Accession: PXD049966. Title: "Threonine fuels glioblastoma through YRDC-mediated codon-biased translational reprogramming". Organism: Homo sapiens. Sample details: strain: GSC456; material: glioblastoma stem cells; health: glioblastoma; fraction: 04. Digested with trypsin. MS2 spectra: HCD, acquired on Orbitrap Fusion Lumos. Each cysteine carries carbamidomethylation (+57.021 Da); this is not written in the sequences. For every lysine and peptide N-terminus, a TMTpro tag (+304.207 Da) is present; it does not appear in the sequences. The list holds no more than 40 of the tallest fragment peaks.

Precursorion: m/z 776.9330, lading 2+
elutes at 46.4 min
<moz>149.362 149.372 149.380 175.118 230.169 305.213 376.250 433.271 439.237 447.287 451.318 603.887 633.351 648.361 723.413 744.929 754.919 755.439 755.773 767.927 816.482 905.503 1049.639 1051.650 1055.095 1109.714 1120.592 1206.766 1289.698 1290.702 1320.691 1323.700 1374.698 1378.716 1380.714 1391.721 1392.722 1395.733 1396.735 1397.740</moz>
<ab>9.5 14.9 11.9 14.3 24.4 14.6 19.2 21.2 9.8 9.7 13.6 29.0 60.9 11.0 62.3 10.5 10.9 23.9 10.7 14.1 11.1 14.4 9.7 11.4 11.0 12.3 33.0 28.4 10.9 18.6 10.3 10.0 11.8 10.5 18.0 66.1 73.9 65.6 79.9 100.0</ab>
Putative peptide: QSQQTSSLLTR - fairly confident, 90%
Modifications: only the fixed ones
Molecular formula: C58[13C]7H114N18[15N]2O23
Precursor mass error: -1.7 ppm
Bond coverage: 3 of 10
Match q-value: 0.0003
From protein: Zinc finger FYVE domain-containing protein 26 (ZFYVE26, Q68DK2)
Residues: 1242-1252
Observed mass: 1551.851 Da
Stretches of unproven order: S2-Q3, Q4-T10
Peak annotations: y1+ at 175.12, intact tag at 305.21, b1+ at 433.27, b3+ at 648.36, prec-H2O++ at 767.93, y8+ at 905.50, y10+ at 1120.59